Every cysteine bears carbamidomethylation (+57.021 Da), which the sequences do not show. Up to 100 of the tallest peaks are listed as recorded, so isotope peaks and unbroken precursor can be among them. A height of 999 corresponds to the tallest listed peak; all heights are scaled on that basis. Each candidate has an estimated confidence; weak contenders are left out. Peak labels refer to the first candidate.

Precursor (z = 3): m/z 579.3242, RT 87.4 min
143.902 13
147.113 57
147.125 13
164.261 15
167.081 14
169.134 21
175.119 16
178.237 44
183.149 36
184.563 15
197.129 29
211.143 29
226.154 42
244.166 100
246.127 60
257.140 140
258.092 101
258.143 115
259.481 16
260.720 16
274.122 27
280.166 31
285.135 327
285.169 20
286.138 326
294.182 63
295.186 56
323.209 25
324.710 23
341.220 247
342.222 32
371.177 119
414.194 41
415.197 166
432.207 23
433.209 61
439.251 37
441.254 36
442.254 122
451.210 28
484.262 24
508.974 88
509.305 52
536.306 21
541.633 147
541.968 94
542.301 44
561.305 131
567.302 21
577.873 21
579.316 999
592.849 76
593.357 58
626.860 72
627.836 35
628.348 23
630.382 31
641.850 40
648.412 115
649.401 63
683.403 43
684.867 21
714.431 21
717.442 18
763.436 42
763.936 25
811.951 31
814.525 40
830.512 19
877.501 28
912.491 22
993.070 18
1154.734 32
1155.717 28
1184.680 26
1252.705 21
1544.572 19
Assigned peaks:
* 147.113 = y1
* 183.149 = a2
* 211.143 = b2
* 226.154 = y2-H2O
* 244.166 = y2
* 323.209 = y3-H2O
* 324.710 = y6++
* 341.220 = y3
* 342.222 = y3 isotope
* 371.177 = b3
* 484.262 = b4
* 541.633 = y14+++
* 541.968 = y14+++ isotope
* 542.301 = y14+++ 2nd isotope
* 567.302 = int. PCLPV
* 592.849 = b11-H3PO4++
* 626.860 = y11++
* 648.412 = y6
* 683.403 = y12++
* 714.431 = y13-H3PO4++
* 717.442 = y7-H3PO4
* 811.951 = y14++
* 830.512 = y8-H3PO4
* 1154.734 = y11-H3PO4
* 1184.680 = b11-H3PO4
* 1252.705 = y11
Peptide call: LPCLPVKLS[Phospho]PPLPPK
Chance of being right: 0.99
Runners-up: nothing close
Modified residues: phosphorylation on S9
Precursor error: +0.0 ppm
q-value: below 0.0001
Source protein: Phosphatase and actin regulator 1 (Phactr1, Q2M3X8)
Position in protein: 229-243
Species: Mus musculus
Precursor neutral mass: 1734.951 Da
Order not shown by the fragments: P5-S9, P10-L12

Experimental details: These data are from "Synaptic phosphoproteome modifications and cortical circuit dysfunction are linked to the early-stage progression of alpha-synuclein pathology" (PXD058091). The sample analysed here came from Mus musculus. Enzymatic digestion was performed using trypsin. Acquisition: HCD on Orbitrap Fusion Lumos.